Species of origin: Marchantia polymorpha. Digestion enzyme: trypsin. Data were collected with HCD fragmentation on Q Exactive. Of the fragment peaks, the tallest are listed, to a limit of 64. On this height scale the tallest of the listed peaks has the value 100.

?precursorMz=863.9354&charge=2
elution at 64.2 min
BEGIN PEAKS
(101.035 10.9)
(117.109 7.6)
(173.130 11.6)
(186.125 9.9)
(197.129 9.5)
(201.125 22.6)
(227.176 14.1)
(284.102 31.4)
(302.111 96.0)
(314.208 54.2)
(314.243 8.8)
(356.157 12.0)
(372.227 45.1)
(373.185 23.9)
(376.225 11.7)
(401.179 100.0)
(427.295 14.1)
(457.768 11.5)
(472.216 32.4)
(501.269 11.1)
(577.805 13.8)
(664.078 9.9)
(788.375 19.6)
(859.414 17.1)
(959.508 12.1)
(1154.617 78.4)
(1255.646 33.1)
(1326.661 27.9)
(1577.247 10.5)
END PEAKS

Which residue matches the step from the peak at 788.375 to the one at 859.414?
The residue matching the gap of 71.039 is alanine (A), residue mass 71.037.

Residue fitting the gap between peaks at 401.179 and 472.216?
The residue mass of alanine (A) is 71.037, which matches the gap of 71.037.

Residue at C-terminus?
That is lysine (K).

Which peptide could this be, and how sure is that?
[Carbamyl]-GSNVATPVVAASEEPAGK
Est. probability: 85%
Close rivals: another sequence or form (15%)

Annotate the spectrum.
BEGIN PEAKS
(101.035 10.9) b1+
(117.109 7.6) ?
(173.130 11.6) ?
(186.125 9.9) y2-H2O+
(197.129 9.5) int(PV)
(201.125 22.6) ?
(227.176 14.1) ?
(284.102 31.4) b3-H2O+
(302.111 96.0) b3+
(314.208 54.2) ?
(314.243 8.8) ?
(356.157 12.0) ?
(372.227 45.1) y4+
(373.185 23.9) a4+
(376.225 11.7) ?
(401.179 100.0) b4+
(427.295 14.1) ?
(457.768 11.5) ?
(472.216 32.4) b5+
(501.269 11.1) y5+
(577.805 13.8) y12++
(664.078 9.9) ?
(788.375 19.6) y8+
(859.414 17.1) y9+
(959.508 12.1) ?
(1154.617 78.4) y12+
(1255.646 33.1) y13+
(1326.661 27.9) ?
(1577.247 10.5) ?
END PEAKS

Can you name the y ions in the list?
y4, y5, y8, y9, y12 and y13.

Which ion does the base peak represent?
The ion b4+ gives the peak at m/z 401.179; it corresponds to the first 4 residues (GSNV), charge 1+.